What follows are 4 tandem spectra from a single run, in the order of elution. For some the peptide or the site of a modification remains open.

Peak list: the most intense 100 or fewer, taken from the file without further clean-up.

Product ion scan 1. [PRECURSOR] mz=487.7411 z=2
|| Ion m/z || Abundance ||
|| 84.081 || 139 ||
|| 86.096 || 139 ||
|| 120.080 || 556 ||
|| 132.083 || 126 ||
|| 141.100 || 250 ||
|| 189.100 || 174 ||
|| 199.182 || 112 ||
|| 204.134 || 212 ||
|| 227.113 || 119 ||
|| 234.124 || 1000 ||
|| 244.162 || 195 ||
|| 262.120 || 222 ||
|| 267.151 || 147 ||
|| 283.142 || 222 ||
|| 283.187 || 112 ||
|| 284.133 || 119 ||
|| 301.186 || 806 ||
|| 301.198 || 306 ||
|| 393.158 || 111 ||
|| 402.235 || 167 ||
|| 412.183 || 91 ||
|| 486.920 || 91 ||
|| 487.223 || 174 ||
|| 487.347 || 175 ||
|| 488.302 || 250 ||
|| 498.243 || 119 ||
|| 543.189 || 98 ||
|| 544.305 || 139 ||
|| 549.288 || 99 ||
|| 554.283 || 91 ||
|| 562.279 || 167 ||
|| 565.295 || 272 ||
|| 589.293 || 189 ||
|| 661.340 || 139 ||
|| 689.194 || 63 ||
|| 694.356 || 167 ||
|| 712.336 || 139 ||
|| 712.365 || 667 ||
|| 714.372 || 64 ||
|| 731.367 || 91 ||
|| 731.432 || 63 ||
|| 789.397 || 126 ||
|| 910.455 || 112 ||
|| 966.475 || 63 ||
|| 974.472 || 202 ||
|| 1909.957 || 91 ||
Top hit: none found

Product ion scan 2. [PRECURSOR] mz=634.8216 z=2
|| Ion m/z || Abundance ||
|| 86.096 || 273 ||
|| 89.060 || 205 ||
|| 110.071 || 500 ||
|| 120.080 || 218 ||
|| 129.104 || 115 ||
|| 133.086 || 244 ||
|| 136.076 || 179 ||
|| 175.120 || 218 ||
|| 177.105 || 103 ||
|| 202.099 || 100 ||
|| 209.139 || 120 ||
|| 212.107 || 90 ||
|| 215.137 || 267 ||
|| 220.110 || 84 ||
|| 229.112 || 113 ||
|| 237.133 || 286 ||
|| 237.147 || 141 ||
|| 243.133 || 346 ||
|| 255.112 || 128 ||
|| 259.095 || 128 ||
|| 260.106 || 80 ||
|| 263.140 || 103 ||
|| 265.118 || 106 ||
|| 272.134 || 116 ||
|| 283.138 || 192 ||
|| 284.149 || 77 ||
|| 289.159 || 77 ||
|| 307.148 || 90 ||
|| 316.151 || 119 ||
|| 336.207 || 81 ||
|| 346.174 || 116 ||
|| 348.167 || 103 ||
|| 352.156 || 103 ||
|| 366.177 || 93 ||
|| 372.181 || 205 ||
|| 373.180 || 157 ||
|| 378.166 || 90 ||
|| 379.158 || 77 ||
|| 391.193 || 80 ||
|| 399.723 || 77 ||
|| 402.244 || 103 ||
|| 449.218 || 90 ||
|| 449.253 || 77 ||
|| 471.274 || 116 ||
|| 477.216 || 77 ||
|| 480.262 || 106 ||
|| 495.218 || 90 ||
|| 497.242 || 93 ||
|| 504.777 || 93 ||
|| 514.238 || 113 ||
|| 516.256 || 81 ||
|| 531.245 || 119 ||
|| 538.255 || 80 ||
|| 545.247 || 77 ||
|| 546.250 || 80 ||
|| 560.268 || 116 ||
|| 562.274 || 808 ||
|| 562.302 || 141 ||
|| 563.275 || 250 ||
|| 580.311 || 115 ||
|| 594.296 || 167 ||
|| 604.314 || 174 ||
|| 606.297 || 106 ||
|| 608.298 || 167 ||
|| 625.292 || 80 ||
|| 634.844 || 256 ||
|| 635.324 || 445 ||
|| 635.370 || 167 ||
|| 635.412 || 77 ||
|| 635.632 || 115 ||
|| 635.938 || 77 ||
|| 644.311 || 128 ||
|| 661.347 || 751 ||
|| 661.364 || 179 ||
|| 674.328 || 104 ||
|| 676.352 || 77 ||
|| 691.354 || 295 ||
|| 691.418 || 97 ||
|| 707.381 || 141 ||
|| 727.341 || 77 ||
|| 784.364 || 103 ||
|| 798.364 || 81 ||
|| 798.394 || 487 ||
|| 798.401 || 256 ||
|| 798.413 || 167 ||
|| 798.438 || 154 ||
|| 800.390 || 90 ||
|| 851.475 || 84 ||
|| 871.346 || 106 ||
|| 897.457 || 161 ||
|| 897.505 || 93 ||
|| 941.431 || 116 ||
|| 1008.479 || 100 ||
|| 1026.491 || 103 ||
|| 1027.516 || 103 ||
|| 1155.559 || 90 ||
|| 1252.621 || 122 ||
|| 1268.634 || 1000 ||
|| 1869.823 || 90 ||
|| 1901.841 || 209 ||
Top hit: IDHELRNSER (highly likely)
Peak assignments: 86.096 = imm. L/I; 110.071 = imm. H; 175.120 = y1; 229.112 = b2; 348.167 = b3-H2O; 366.177 = b3; 373.180 = y3-H2O; 391.193 = y3; 477.216 = b4-H2O; 495.218 = b4; 580.311 = a5; 608.298 = b5; 644.311 = y5-NH3; 661.347 = y5; 1155.559 = y9; 1268.634 = precursor

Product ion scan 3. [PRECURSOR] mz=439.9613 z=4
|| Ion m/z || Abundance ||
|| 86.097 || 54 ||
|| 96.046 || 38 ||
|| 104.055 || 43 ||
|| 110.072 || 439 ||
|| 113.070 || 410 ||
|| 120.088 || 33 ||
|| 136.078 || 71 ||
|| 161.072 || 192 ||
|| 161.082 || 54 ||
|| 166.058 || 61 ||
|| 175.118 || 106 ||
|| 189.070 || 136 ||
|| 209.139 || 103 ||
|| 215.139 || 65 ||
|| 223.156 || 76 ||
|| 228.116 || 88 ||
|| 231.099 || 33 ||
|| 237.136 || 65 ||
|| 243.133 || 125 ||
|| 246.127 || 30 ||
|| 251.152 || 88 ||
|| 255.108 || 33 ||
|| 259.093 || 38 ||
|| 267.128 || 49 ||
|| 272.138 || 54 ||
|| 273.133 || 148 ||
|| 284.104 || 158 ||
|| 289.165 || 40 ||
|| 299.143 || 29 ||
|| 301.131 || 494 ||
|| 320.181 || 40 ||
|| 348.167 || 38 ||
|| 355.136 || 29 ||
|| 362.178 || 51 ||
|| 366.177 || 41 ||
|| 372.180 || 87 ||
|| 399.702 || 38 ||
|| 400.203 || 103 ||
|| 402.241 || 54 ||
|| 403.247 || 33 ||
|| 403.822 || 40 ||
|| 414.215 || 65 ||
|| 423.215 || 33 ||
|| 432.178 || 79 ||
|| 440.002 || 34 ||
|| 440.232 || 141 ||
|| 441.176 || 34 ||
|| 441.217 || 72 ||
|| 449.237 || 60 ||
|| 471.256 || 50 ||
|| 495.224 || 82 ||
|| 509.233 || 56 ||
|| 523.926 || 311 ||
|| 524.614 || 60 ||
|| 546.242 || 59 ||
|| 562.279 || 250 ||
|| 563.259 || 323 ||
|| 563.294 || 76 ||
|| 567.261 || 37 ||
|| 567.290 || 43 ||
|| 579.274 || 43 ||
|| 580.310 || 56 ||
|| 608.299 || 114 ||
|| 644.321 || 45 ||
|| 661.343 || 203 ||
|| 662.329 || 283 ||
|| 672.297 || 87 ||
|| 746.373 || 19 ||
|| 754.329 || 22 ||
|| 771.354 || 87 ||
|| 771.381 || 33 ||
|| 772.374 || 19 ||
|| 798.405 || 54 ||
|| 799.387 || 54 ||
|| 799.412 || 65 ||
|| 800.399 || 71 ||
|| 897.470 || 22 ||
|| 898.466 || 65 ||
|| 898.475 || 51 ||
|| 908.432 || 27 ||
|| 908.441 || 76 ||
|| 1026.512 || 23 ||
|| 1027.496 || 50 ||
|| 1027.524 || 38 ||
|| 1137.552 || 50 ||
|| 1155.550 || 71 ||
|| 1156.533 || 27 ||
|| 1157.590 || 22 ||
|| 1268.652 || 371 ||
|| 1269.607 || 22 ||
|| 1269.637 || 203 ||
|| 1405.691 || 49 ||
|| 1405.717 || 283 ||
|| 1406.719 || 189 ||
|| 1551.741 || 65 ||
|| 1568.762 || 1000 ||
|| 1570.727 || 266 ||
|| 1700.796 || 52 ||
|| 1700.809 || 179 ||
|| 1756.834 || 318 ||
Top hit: GMYHLEEVHVC[+57.0215]LNR (almost certain)
Peak assignments: 86.097 = imm. L/I; 104.055 = imm. M; 110.072 = imm. H; 136.078 = imm. Y; 161.072 = a2; 175.118 = y1; 189.070 = b2; 272.138 = y2-NH3; 273.133 = y4-NH3++; 289.165 = y2; 366.177 = b9+++; 372.180 = internal LEE; 399.702 = y6++; 402.241 = y3; 414.215 = internal YHL; 449.237 = y7++; 495.224 = internal EEVH; 509.233 = internal HLEE; 562.279 = y4; 567.261 = y13+++; 644.321 = y5-NH3; 661.343 = y5; 798.405 = y6; 897.470 = y7; 1026.512 = y8; 1137.552 = y9-H2O; 1155.550 = y9; 1268.652 = y10; 1269.637 = y10 M+1; 1405.691 = y11; 1551.741 = y12-NH3; 1568.762 = y12; 1756.834 = precursor

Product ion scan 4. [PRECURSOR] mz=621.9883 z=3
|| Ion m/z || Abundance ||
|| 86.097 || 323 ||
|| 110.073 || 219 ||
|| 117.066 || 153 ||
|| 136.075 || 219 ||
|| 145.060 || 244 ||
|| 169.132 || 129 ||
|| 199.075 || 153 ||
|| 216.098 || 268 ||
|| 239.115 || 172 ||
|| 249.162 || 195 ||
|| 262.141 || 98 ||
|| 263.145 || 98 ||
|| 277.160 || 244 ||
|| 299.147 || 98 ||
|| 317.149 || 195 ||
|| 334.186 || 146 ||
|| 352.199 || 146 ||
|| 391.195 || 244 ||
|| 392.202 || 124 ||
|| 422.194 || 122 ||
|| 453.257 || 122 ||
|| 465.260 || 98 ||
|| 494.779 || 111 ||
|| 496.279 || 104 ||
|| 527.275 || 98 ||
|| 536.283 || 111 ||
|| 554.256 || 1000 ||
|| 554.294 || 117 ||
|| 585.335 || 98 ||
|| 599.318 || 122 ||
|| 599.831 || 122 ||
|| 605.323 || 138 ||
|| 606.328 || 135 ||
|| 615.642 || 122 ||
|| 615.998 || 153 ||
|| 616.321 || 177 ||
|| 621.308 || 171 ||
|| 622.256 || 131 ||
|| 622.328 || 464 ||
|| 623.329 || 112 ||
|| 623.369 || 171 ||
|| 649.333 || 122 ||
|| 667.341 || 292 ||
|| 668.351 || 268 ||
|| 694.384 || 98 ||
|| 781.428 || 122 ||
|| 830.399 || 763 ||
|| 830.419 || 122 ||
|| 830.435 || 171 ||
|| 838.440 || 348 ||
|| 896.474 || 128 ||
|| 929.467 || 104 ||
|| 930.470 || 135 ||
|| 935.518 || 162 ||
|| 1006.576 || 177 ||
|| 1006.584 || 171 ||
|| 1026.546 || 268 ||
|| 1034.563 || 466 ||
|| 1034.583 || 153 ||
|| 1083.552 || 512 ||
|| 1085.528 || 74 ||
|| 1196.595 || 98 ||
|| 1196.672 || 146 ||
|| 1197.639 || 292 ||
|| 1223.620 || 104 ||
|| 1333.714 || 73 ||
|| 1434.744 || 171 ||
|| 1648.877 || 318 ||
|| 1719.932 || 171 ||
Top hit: SGATITHLGPVYLYSER (almost certain)
Peak assignments: 86.097 = imm. L/I; 110.073 = imm. H; 117.066 = a2; 136.075 = imm. Y; 145.060 = b2; 216.098 = b3; 239.115 = internal TH; 249.162 = internal YL-CO; 263.145 = internal VY; 277.160 = internal YL; 299.147 = b4-H2O; 317.149 = b4; 334.186 = y5++; 352.199 = internal ITH; 391.195 = y3; 392.202 = y3 M+1; 465.260 = y7++; 554.256 = y4; 599.318 = b12++; 615.998 = precursor-H2O+++; 616.321 = precursor-NH3+++; 649.333 = y5-H2O; 667.341 = y5; 781.428 = b8; 830.399 = y6; 838.440 = b9; 929.467 = y7; 935.518 = b10; 1006.576 = a11; 1026.546 = y8; 1034.563 = b11; 1083.552 = y9; 1196.595 = y10; 1197.639 = b12; 1333.714 = y11; 1434.744 = y12; 1648.877 = y14; 1719.932 = y15

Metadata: Organism(s): Schistosoma haematobium. First in-depth proteomic characterisation of Schistosoma haematobium extracts that interact with the host: adult excretory/secretory products, adult tegument, egg excretory/secretory products and soluble egg antigens. Adult ES, tegument and egg ES were fractionated by OFFGEL electrophoresis into 24 fractions per replicate, while soluble egg antigen samples were digested in solution; numbers of replicates differ between extracts. Protein digestion was performed with trypsin. The instrument in this experiment was TripleTOF 5600.